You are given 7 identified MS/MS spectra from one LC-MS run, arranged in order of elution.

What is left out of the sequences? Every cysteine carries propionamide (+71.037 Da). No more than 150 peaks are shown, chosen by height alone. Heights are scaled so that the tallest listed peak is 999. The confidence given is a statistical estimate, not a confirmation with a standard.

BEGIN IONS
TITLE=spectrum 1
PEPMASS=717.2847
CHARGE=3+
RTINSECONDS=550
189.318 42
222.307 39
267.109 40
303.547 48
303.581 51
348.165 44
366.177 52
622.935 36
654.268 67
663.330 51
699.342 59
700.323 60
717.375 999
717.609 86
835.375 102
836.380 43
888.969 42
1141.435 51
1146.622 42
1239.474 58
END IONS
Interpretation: HEVCNQEDDCGDGSDEKK
Confidence: 0.90
Chemical formula: C82H128N26O38S2; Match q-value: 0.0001; Residues the ladder does not order: H1-E2, C4-N5, Q6-E7, G11-D12, G13-K18
What each peak is:
  663.330 y6
  835.375 y8
  1239.474 y11
  267.109 b2
  366.177 b3
  654.268 b5
  1141.435 b9
  348.165 b3-H2O
  836.380 y8+i

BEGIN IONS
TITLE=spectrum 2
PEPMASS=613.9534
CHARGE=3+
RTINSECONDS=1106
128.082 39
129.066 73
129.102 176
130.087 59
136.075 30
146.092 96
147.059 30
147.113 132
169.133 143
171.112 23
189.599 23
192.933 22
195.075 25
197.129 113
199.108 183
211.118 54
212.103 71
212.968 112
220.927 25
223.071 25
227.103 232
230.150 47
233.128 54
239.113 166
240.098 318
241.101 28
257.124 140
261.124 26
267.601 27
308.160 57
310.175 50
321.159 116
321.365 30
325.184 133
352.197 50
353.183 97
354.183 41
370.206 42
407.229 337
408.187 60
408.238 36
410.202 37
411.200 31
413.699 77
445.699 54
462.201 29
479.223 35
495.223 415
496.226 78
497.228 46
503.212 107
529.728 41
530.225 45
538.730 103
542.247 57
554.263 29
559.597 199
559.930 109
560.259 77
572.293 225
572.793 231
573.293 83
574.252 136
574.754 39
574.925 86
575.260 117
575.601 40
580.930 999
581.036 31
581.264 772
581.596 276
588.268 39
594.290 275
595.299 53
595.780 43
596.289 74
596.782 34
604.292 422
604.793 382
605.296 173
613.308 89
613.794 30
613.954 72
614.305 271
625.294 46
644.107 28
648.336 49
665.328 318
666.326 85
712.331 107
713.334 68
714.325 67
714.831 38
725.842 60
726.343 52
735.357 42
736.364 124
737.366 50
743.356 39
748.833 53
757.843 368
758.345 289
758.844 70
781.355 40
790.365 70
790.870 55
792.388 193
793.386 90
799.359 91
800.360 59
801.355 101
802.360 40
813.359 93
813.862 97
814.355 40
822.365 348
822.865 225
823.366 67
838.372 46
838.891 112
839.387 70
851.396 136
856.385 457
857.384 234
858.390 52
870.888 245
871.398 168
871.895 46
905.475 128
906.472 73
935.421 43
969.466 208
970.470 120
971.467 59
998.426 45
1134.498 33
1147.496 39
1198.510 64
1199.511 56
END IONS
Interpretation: VPESTKAEM(+15.99)DAAVSSCK
Confidence: 0.99
Chemical formula: C74H126N20O30S2; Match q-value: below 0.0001; Residues the ladder does not order: T5-K6, A7-E8
What each peak is:
  147.113 y1
  321.159 y2
  408.187 y3
  495.223 y4
  594.290 y5
  665.328 y6
  736.364 y7
  851.396 y8
  998.426 y9
  1198.510 y11
  714.325 y13²⁺
  757.843 y14²⁺
  822.365 y15²⁺
  870.888 y16²⁺
  580.930 y16³⁺
  197.129 b2
  588.268 b11²⁺
  129.102 y1-H2O
  130.087 y1-NH3
  239.113 y4-H2O²⁺
  725.842 y14-CH4SO²⁺
  748.833 y14-H2O²⁺
  790.365 y15-CH4SO²⁺
  813.359 y15-H2O²⁺
  838.891 y16-CH4SO²⁺
  308.160 b3-H2O
  838.372 b16-H2O²⁺
  169.133 a2
  613.954 precursor³⁺
  496.226 y4+i
  497.228 y4+2i
  581.264 y16³⁺+i
  581.596 y16³⁺+2i
  666.326 y6+i
  714.831 y13²⁺+i
  726.343 y14-CH4SO²⁺+i
  737.366 y7+i
  758.345 y14²⁺+i
  758.844 y14²⁺+2i
  790.870 y15-CH4SO²⁺+i
  813.862 y15-H2O²⁺+i
  822.865 y15²⁺+i
  823.366 y15²⁺+2i
  839.387 y16-CH4SO²⁺+i
  1199.511 y11+i
Likely co-fragmented peptide: QQIGSSAM(+15.99)PYK (2+, m/z 613.30): b2 257.124, y2 310.175, b3 370.206, y3 407.229, y4 554.263, y6 712.331, y7 799.359, y8 856.385, y9 969.466

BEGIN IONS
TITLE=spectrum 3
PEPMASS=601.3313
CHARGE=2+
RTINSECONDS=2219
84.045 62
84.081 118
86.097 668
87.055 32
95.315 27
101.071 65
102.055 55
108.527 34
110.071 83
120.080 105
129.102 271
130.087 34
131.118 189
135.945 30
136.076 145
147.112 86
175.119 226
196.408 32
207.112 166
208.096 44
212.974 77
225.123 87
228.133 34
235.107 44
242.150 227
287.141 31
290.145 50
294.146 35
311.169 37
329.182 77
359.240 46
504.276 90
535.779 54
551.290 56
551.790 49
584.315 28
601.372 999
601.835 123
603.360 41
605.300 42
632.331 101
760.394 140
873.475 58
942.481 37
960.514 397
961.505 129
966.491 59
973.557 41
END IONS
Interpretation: LQSLQQTLDR
Confidence: 0.99
Chemical formula: C50H88N16O18; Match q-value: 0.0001; Residues the ladder does not order: L1-Q2, T7-L8
What each peak is:
  175.119 y1
  290.145 y2
  504.276 y4
  632.331 y5
  760.394 y6
  873.475 y7
  960.514 y8
  242.150 b2
  329.182 b3
  535.779 y9-H2O²⁺
  225.123 b2-NH3
  311.169 b3-H2O
  84.045 immonium Q-NH3
  86.097 immonium L/I
  101.071 immonium Q

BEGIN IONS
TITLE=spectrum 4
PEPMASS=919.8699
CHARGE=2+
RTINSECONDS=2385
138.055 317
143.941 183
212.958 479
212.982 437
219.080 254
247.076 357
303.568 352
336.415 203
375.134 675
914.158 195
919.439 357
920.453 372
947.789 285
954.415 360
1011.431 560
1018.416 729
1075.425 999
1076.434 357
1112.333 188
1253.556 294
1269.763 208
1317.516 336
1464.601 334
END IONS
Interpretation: DMQFGGQGPPEEM(+15.99)EDR
Confidence: 0.90
Chemical formula: C74H111N21O30S2; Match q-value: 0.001; Residues the ladder does not order: D1-M2, G5-Q7, P9-R16
What each peak is:
  1018.416 y8
  1075.425 y9
  1317.516 y12
  1464.601 y13
  247.076 b2
  375.134 b3
  954.415 y8-CH4SO
  1011.431 y9-CH4SO
  219.080 a2
  1076.434 y9+i

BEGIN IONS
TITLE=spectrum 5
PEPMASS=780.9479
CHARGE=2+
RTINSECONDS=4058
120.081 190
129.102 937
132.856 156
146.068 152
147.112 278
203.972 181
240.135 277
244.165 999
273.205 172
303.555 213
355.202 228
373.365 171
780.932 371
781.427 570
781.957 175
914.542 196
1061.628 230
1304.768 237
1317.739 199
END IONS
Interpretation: KEELFTLTLIEPK
Confidence: 0.90
Chemical formula: C73H121N15O22; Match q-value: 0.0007; Residues the ladder does not order: K1-L4, T6-E11
What each peak is:
  147.112 y1
  244.165 y2
  914.542 y8
  1061.628 y9
  1317.739 b11
  129.102 y1-H2O
  355.202 y3-H2O
  240.135 b2-H2O
  120.081 immonium F

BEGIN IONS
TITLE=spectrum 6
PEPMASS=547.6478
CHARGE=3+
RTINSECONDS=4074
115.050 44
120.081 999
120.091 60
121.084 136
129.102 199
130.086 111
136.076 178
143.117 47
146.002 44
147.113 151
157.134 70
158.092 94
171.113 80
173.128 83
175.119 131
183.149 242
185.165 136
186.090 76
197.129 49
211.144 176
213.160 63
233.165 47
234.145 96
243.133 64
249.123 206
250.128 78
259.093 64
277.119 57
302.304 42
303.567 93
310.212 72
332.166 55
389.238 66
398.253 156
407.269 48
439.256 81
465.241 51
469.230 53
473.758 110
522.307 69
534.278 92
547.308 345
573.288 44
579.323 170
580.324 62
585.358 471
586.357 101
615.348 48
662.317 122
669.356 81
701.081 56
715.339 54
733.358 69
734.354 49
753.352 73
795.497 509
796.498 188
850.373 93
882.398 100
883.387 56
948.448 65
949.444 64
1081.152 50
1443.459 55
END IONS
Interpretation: LM(+15.99)VSGSAALPLPVLEK
Confidence: 0.90
Chemical formula: C74H129N17O22S; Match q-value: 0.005; Residues the ladder does not order: L1-A7, P10-L11, P12-V13, L14-E15
What each peak is:
  147.113 y1
  389.238 y3
  585.358 y5
  795.497 y7
  398.253 y7²⁺
  662.317 b7
  733.358 b8
  129.102 y1-H2O
  130.086 y1-NH3
  197.129 b2-CH4SO
  669.356 b8-CH4SO
  715.339 b8-H2O
  310.212 int. LPV
  439.256 int. PVLE
  586.357 y5+i
  796.498 y7+i

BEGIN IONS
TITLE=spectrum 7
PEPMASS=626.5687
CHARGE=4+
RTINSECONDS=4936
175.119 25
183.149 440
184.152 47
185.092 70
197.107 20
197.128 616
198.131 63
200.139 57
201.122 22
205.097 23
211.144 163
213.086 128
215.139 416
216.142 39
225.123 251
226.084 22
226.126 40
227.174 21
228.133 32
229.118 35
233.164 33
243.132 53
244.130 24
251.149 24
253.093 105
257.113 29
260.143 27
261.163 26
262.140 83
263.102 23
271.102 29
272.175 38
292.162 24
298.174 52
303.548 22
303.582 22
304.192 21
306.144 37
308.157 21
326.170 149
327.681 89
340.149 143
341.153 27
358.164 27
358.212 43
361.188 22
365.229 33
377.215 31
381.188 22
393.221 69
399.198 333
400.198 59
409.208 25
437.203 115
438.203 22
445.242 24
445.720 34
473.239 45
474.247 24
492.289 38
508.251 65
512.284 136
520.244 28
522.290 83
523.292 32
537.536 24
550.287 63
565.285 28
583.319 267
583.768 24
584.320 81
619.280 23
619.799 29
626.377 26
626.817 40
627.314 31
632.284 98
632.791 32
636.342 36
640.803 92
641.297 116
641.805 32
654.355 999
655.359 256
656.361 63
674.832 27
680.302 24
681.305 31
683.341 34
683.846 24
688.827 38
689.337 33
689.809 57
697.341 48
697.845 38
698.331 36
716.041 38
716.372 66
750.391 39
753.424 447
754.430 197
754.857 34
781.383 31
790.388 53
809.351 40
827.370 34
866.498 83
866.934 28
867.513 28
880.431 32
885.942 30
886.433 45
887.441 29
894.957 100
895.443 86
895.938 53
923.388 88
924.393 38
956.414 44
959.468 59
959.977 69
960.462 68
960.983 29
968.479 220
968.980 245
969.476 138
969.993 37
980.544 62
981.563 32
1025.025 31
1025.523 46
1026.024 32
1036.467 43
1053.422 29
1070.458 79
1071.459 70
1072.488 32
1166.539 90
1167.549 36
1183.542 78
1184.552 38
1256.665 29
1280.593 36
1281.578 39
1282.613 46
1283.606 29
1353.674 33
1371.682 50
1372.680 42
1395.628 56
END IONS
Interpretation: EIDPIFGTMKDFENLVAAIHDK
Confidence: 0.99
Chemical formula: C113H175N27O35S; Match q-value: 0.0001; Residues the ladder does not order: E1-I2, G7-M9, F12-E13, D21-K22
What each peak is:
  262.140 y2
  399.198 y3
  512.284 y4
  583.319 y5
  292.162 y5²⁺
  654.355 y6
  327.681 y6²⁺
  753.424 y7
  377.215 y7²⁺
  866.498 y8
  980.544 y9
  1256.665 y11
  1371.682 y12
  750.391 y13²⁺
  894.957 y16²⁺
  968.479 y17²⁺
  1025.025 y18²⁺
  716.041 y19³⁺
  243.132 b2
  358.164 b3
  244.130 y2-H2O
  381.188 y3-H2O
  636.342 y6-H2O
  1353.674 y12-H2O
  885.942 y16-H2O²⁺
  886.433 y16-NH3²⁺
  959.468 y17-H2O²⁺
  225.123 b2-H2O
  340.149 b3-H2O
  437.203 b4-H2O
  550.287 b5-H2O
  697.341 b6-H2O
  688.827 b12-H2O²⁺
  215.139 a2
  183.149 int. PI-CO
  185.092 int. DP-CO
  200.139 int. NL-CO
  201.122 int. ID-CO
  205.097 int. FG
  211.144 int. PI
  213.086 int. DP
  228.133 int. NL
  229.118 int. ID
  251.149 int. IH
  253.093 int. HD
  260.143 int. MK
  263.102 int. DF
  306.144 int. FGT
  326.170 int. IDP
  358.212 int. PIF
  361.188 int. TMK
  393.221 int. AAIH
  473.239 int. DPIF
  184.152 int. PI-CO+i
  216.142 a2+i
  226.126 b2-H2O+i
  341.153 b3-H2O+i
  400.198 y3+i
  438.203 b4-H2O+i
  584.320 y5+i
  655.359 y6+i
  656.361 y6+2i
  716.372 y19³⁺+i
  754.430 y7+i
  959.977 y17-H2O²⁺+i
  968.980 y17²⁺+i
  969.476 y17²⁺+2i
  1025.523 y18²⁺+i
  1026.024 y18²⁺+2i
  1372.680 y12+i

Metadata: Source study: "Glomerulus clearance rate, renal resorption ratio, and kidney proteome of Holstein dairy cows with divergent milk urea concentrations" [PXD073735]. Sample species: Bos taurus. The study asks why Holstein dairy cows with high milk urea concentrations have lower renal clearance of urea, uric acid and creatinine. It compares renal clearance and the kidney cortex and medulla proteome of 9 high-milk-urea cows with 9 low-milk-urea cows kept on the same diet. The sample: strain: German Holstein; material: kidney cortex and medulla; medium: total mixed ration, 15% crude protein. The proteins had been digested by trypsin. Data were collected on Q Exactive HF.